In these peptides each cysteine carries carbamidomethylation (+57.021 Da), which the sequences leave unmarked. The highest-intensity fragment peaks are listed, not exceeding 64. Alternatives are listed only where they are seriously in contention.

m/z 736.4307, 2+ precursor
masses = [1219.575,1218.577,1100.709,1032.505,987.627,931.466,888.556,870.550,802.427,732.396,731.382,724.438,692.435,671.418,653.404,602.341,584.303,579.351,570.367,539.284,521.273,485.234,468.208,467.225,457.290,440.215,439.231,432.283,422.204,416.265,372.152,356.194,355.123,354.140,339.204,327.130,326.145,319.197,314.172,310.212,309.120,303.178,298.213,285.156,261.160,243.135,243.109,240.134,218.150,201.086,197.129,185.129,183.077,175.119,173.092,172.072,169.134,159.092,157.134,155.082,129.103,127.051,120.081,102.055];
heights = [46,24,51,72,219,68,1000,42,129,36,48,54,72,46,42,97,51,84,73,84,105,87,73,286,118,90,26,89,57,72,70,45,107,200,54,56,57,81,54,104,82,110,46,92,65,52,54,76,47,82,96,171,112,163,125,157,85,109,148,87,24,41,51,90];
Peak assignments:
| m/z | ion |
|---|---|
| 888.556 | y8 |
| 467.225 | b5-H2O |
| 987.627 | y9 |
| 354.140 | b4-H2O |
| 172.072 | int. GN |
| 173.092 | a2 |
| 183.077 | b2-H2O |
| 355.123 | b4-NH3 |
| 310.212 | int. LVP |
| 197.129 | int. VP |
| 285.156 | int. GNL |
| 102.055 | a1 |
| 432.283 | y4 |
| 485.234 | b5 |
| 169.134 | int. VP-CO |
| 579.351 | y5 |
| 201.086 | b2 |
| 319.197 | y3 |
| 468.208 | b5-NH3 |
| 570.367 | int. PVLFL |
| 692.435 | y6 |
| 372.152 | b4 |
| 261.160 | int. LF |
| 243.109 | int. AGN |
| 1100.709 | y10 |
| 120.081 | imm F |
| 584.303 | b6 |
| 218.150 | y2 |
| 671.418 | int. PVLFLT |
| 356.194 | int. AGNL |
| 870.550 | y8-H2O |
| 129.103 | y1-H2O |
Sequences that fit:
  EAGNLVPVLFLTAK: 0.99
Mass error: +1.5 ppm
Share of listed intensity explained: 61%
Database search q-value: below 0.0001
Precursor neutral mass: 1470.847 Da
Order taken from the database: E1-A2, G3-N4, P7-V8, A13-K14

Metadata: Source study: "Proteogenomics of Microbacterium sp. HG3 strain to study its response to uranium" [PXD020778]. In terms of species, the sample is from Microbacterium sp. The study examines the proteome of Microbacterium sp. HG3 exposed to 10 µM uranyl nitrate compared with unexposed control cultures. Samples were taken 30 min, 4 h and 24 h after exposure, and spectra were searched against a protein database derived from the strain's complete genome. Sample conditions: strain: HG3. The peptides result from digestion with trypsin. Instrument = Q Exactive HF.